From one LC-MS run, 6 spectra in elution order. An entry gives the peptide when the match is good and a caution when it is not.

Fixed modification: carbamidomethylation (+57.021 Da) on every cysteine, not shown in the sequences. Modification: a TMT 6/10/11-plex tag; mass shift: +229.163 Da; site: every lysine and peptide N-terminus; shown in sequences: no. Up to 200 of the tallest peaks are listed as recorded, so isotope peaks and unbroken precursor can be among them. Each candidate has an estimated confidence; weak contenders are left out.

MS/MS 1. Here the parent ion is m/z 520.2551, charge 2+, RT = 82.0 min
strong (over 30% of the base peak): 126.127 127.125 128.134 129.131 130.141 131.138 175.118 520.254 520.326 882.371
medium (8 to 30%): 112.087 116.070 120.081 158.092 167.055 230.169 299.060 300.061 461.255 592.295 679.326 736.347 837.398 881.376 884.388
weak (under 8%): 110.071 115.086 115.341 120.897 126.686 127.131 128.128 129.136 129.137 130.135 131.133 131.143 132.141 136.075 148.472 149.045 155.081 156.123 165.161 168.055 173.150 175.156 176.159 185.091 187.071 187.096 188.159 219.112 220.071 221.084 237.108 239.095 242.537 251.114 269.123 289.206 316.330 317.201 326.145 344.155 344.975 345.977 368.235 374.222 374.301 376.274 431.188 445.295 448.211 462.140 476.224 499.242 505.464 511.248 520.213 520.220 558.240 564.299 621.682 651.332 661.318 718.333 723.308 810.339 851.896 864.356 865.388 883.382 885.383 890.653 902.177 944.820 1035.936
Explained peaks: 520.254 is precursor++ | 130.141 is tag reporter | 127.125 is tag reporter | 175.118 is y1+ | 131.138 is tag reporter | 129.131 is tag reporter | 128.134 is tag reporter | 126.127 is tag reporter | 230.169 is cleaved tag | 158.092 is y1-NH3+ | 736.347 is b6+ | 592.295 is b4+ | 112.087 is imm R-NH3 | 461.255 is b3+ | 679.326 is b5+ | 837.398 is a7+ | 723.308 is y7+ | 865.388 is b7+ | 511.248 is precursor-H2O++ | 128.128 is tag reporter | 127.131 is tag reporter | 132.141 is tag reporter iso1 | 564.299 is a4+ | 317.201 is b1+ | 448.211 is y4+ | 131.133 is tag reporter | 131.143 is tag reporter | 718.333 is b6-H2O+ | 129.136 is tag reporter | 130.135 is tag reporter | 289.206 is a1+ | 431.188 is y4-NH3+ | 374.222 is b2+ | 651.332 is a5+ | 129.137 is tag reporter | 344.155 is y3-NH3+ | 661.318 is b5-H2O+
Putative IDs:
* SGSMSGER 0.90
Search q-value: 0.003

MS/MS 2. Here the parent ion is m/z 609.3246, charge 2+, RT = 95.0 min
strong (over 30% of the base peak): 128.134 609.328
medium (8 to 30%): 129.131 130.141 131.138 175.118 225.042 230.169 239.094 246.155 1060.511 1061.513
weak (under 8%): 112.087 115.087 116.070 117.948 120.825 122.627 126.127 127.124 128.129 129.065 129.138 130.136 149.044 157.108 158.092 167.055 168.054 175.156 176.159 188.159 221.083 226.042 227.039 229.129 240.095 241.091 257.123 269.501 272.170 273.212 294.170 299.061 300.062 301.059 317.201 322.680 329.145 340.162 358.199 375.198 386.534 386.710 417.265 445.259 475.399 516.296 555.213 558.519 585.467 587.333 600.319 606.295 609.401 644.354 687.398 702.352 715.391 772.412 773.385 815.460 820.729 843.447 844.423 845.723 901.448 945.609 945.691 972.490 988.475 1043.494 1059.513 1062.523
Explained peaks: 609.328 is precursor++ | 128.134 is tag reporter | 130.141 is tag reporter | 246.155 is y2+ | 230.169 is cleaved tag | 129.131 is tag reporter | 131.138 is tag reporter | 175.118 is y1+ | 644.354 is b6+ | 972.490 is b10+ | 127.124 is tag reporter | 126.127 is tag reporter | 445.259 is b3+ | 772.412 is b8+ | 587.333 is b5+ | 843.447 is b9+ | 516.296 is b4+ | 229.129 is y2-NH3+ | 773.385 is y9+ | 715.391 is b7+ | 844.423 is y10+ | 158.092 is y1-NH3+ | 901.448 is y11+ | 417.265 is a3+ | 128.129 is tag reporter | 702.352 is y8+ | 600.319 is precursor-H2O++ | 317.201 is b1+ | 130.136 is tag reporter | 129.138 is tag reporter | 687.398 is a7+ | 329.145 is internal AGAE | 129.065 is internal GA | 112.087 is imm R-NH3 | 257.123 is internal AGAG | 375.198 is y3+ | 157.108 is y1-H2O+
Putative IDs:
* SGAAAGAGAEAR 0.99
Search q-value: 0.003

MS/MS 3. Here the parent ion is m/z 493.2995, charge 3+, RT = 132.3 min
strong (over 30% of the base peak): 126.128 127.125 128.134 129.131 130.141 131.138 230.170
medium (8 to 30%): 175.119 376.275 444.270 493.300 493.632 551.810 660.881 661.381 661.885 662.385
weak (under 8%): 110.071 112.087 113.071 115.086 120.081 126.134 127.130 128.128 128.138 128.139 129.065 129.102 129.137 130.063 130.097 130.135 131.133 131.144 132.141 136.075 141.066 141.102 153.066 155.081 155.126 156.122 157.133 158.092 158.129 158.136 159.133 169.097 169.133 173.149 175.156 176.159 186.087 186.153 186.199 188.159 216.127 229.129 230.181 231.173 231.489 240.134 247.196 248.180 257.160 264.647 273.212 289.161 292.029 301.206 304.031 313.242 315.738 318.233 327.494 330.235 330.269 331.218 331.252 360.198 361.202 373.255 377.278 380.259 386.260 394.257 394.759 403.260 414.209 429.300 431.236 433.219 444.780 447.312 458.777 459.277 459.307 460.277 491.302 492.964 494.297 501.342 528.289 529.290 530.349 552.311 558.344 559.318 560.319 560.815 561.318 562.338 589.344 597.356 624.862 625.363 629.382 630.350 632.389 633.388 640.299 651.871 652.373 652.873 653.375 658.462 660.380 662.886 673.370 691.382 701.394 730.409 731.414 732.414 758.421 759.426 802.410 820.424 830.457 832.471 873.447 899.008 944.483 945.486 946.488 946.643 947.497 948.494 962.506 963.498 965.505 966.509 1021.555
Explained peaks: 127.125 is tag reporter | 130.141 is tag reporter | 126.128 is tag reporter | 128.134 is tag reporter | 129.131 is tag reporter | 131.138 is tag reporter | 230.170 is cleaved tag | 493.300 is precursor+++ | 376.275 is y1+ | 493.632 is precursor+++ iso1 | 551.810 is b6++ | 458.777 is b4++ | 129.137 is tag reporter | 273.212 is a1+ | 562.338 is y3+ | 459.277 is b4++ iso1 | 301.206 is b1+ | 128.128 is tag reporter | 491.302 is y2+ | 130.135 is tag reporter | 127.130 is tag reporter | 691.382 is y4+ | 820.424 is y5+ | 552.311 is b6++ iso1 | 589.344 is y6++ | 394.257 is b3++ | 673.370 is y4-H2O+ | 131.144 is tag reporter | 231.173 is cleaved tag iso1 | 377.278 is y1+ iso1 | 802.410 is y5-H2O+ | 131.133 is tag reporter | 658.462 is b2+ | 128.138 is tag reporter | 394.759 is b3++ iso1 | 126.134 is tag reporter | 132.141 is tag reporter iso1 | 128.139 is tag reporter
Putative IDs:
* AKEEADK 0.95
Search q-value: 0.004

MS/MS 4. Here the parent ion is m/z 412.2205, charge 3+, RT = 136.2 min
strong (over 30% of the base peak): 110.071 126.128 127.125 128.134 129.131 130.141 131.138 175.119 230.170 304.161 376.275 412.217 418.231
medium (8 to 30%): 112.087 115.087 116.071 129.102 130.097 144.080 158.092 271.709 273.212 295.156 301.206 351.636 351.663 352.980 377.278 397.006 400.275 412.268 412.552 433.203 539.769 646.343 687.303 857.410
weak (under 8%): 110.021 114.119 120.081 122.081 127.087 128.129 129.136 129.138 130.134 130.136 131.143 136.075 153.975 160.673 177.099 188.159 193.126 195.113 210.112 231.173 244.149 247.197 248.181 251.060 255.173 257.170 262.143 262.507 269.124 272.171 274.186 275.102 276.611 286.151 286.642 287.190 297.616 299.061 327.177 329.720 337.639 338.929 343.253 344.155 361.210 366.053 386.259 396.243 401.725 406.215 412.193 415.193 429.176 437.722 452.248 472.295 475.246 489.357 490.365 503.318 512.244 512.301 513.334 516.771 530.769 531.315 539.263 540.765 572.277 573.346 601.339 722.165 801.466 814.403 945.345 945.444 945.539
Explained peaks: 130.141 is tag reporter | 128.134 is tag reporter | 230.170 is cleaved tag | 175.119 is y1+ | 412.217 is precursor+++ | 129.131 is tag reporter | 131.138 is tag reporter | 127.125 is tag reporter | 126.128 is tag reporter | 418.231 is b2+ | 304.161 is y2+ | 112.087 is imm R-NH3 | 412.552 is precursor+++ iso1 | 295.156 is y4++ | 857.410 is y7-NH3+ | 158.092 is y1-NH3+ | 687.303 is y5-NH3+ | 433.203 is y3+ | 646.343 is b4+ | 437.722 is y7++ | 401.725 is b5++ | 531.315 is b3+ | 361.210 is b1+ | 572.277 is y4-NH3+ | 503.318 is a3+ | 286.151 is y2-H2O+ | 129.136 is tag reporter | 131.143 is tag reporter | 130.136 is tag reporter | 129.138 is tag reporter | 344.155 is y5-NH3++ | 406.215 is precursor-H2O+++ | 415.193 is y3-H2O+ | 231.173 is cleaved tag iso1 | 128.129 is tag reporter | 286.642 is y4-NH3++ | 130.134 is tag reporter | 530.769 is b7++
Putative IDs:
* MGLDREER 0.90
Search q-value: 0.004

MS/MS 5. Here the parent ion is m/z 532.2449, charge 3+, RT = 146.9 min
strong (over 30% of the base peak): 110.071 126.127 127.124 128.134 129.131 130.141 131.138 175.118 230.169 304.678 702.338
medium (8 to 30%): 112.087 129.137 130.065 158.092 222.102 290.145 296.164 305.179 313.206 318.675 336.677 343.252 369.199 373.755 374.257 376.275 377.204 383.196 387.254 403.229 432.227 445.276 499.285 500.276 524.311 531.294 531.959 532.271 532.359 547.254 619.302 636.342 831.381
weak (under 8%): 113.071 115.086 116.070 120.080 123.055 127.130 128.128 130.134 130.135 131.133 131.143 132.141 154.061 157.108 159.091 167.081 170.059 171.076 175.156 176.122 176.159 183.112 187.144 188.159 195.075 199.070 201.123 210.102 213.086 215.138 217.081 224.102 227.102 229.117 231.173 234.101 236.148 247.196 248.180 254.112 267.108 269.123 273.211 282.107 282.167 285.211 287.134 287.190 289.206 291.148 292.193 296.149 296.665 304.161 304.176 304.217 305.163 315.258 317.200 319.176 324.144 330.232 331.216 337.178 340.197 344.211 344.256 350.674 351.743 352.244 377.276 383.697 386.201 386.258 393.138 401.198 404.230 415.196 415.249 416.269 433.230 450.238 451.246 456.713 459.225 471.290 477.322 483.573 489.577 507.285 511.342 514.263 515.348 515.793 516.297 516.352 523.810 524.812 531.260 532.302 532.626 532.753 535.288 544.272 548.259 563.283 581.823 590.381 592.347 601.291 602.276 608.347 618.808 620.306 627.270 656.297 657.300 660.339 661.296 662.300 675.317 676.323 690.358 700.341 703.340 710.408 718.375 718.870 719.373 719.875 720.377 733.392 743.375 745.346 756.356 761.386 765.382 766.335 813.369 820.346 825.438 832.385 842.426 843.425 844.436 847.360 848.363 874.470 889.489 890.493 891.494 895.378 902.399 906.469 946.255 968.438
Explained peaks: 131.138 is tag reporter | 128.134 is tag reporter | 130.141 is tag reporter | 230.169 is cleaved tag | 127.124 is tag reporter | 129.131 is tag reporter | 126.127 is tag reporter | 175.118 is y1+ | 110.071 is imm H | 702.338 is y6-CH4SO+ | 619.302 is y5+ | 831.381 is y7-CH4SO+ | 112.087 is imm R-NH3 | 403.229 is y3+ | 499.285 is b2-CH4SO+ | 636.342 is b3-CH4SO+ | 158.092 is y1-NH3+ | 377.204 is b1+ | 129.137 is tag reporter | 350.674 is b3++ | 231.173 is cleaved tag iso1 | 127.130 is tag reporter | 304.161 is y2+ | 287.134 is y2-NH3+ | 703.340 is y6-CH4SO+ iso1 | 563.283 is b2+ | 128.128 is tag reporter | 159.091 is imm W | 415.196 is b4++ | 620.306 is y5+ iso1 | 968.438 is y8-CH4SO+ | 386.201 is y3-NH3+ | 601.291 is y5-H2O+ | 832.385 is y7-CH4SO+ iso1 | 130.135 is tag reporter | 130.134 is tag reporter | 132.141 is tag reporter iso1 | 700.341 is b3+ | 131.143 is tag reporter | 157.108 is y1-H2O+ | 602.276 is y5-NH3+ | 514.263 is y4-H2O+ | 535.288 is a2+ | 131.133 is tag reporter | 404.230 is y3+ iso1 | 766.335 is y6+ | 176.122 is y1+ iso1 | 765.382 is b4-CH4SO+ | 895.378 is y7+
Putative IDs:
* M(ox)WHEM(ox)SEVER 0.95
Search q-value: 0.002

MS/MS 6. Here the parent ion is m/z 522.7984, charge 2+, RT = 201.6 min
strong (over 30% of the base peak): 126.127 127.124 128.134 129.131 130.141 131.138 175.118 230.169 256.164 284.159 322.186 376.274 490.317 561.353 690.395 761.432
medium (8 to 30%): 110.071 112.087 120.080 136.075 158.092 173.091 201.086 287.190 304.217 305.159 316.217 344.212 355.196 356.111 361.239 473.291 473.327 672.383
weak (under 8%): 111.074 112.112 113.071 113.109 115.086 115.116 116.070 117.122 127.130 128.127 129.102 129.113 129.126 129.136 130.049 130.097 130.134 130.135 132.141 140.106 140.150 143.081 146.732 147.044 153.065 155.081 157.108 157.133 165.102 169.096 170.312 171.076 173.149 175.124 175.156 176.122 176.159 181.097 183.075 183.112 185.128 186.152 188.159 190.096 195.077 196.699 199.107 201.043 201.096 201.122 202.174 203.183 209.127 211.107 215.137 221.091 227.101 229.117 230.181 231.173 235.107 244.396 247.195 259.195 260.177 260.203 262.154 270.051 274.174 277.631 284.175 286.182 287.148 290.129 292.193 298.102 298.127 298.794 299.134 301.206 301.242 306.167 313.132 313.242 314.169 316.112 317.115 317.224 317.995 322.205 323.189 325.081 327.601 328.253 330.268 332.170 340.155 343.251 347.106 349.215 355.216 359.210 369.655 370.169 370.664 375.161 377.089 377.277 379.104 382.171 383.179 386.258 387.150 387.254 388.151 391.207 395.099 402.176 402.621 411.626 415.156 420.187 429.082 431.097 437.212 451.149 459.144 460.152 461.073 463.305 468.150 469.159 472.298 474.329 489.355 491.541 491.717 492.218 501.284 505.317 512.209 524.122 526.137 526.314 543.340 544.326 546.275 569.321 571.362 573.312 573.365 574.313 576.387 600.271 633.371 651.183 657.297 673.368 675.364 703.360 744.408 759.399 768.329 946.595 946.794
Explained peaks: no assignments
Putative IDs: no reliable match

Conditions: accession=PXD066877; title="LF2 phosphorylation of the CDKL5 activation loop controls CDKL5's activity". Derived from Chlamydomonas reinhardtii. The study asks how the kinase CDKL5 (LF5) is activated by LF2 and how its loss changes cilia in Chlamydomonas. Purified flagella from wild type and lf5 mutant cells, along with CDKL5 mutant and rescued strains, were compared by TMT-labelled proteomics and phosphoproteomics. Each run holds a TMT mix of several strains. Sample conditions: method: TMT 6-plex, Q Exactive Plus. Proteolytic enzyme: trypsin. Spectra were acquired by HCD fragmentation.